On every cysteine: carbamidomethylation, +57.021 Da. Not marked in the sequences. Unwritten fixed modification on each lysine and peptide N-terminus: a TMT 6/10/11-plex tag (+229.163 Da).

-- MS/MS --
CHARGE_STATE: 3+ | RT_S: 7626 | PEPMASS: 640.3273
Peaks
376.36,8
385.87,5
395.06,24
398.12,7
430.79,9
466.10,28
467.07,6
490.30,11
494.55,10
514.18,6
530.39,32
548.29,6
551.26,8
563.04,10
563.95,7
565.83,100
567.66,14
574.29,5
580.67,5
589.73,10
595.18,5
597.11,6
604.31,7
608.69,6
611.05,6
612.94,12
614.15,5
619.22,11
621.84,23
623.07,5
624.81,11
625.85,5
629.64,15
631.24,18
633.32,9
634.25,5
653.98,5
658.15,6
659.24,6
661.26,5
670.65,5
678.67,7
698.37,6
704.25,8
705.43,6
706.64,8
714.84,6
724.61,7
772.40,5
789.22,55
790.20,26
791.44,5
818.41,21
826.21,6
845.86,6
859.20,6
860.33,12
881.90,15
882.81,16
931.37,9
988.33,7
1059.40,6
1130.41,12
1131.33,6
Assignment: CEWLIQAPEPYQR
Chance of being right: 0.99
Mods: only the fixed ones
Monoisotopic mass: 1917.9610 Da
Protein match: Neuropilin-1 (Nrp1, P97333)
Organism: Mus musculus
Observed mass: 1917.960 Da
Order not fixed by the main ion series: C1-L4, P8-E9, Y11-R13
Explained peaks: b7++ 565.83, y6 789.22, b6++ 530.39, y3 466.10, y6 13C 790.20, y6++ 395.06, b4 818.41, b7 1130.41, y7 860.33, y8++ 494.55, y4 563.04, y7++ 430.79, b5 931.37, y9++ 551.26, b9++ 678.67, y8 988.33, y3 13C 467.07, b6 1059.40, b7 13C 1131.33

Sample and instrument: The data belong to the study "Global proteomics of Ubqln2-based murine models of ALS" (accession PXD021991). Species in the dataset: Homo sapiens and Mus musculus. Sample details: material: hippocampus; tmt channels: Ubqln2 knockout and wild type littermates mixed; method: TMT10-plex SPS-MS3, Orbitrap Fusion; fraction: 8. The peptides result from digestion with trypsin. The data were collected using CID fragmentation. The fragment scans are low resolution (about ±0.5 m/z).